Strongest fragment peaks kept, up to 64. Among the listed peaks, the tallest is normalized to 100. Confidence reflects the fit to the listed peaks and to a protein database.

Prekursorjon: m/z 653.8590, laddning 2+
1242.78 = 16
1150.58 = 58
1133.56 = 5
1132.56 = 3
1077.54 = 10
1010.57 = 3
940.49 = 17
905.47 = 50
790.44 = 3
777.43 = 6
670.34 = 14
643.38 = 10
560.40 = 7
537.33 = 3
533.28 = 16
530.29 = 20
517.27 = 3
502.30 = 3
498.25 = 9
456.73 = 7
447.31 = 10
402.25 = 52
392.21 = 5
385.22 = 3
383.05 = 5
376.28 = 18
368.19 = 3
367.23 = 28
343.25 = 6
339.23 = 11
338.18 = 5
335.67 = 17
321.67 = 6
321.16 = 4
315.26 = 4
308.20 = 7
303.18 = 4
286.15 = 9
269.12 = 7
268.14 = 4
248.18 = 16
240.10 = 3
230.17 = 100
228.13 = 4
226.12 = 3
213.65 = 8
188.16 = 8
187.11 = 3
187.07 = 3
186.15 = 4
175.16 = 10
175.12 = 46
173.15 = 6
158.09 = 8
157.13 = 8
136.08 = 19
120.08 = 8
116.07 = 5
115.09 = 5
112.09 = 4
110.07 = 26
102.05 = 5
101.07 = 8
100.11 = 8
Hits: {"[+229.1629]-HYLFDVQR": "secure, 99%"}
PTMs: a TMT 6/10/11-plex tag on the N-terminus
Calculated monoisotopic mass: 1305.7033 Da
Precursor mass error: +0.1 ppm
Bond coverage: 7 of 7
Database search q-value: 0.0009
Taxon: Homo sapiens
Neutral mass: 1305.703 Da
Stretches of unproven order: none
Ions assigned:
230.17 → cleaved tag
402.25 → y3
905.47 → b5
175.12 → y1
367.23 → b1
110.07 → imm. H
530.29 → b2
136.08 → imm. Y
940.49 → y7
339.23 → a1
643.38 → b3
286.15 → y2-17
120.08 → imm. F
158.09 → y1-17
101.07 → imm. Q
777.43 → y6
228.13 → int. VQ
112.09 → imm. R-17
303.18 → y2
502.30 → a2
385.22 → y3-17
517.27 → y4
790.44 → b4

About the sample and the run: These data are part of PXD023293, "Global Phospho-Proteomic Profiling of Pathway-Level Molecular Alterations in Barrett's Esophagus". Taxon: Homo sapiens. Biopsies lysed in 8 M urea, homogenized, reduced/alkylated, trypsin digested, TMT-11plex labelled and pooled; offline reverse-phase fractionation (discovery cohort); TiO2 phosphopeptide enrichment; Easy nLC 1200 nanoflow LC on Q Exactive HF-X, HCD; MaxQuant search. Conditions of this sample: material: esophageal biopsy; multiplexed: Barrett's esophagus, paired adjacent normal and non-Barrett's control biopsies. The proteins underwent trypsin digestion. Source instrument: Q Exactive HF-X. Fragment peaks have been charge-reduced to 1+ wherever their charge could be determined.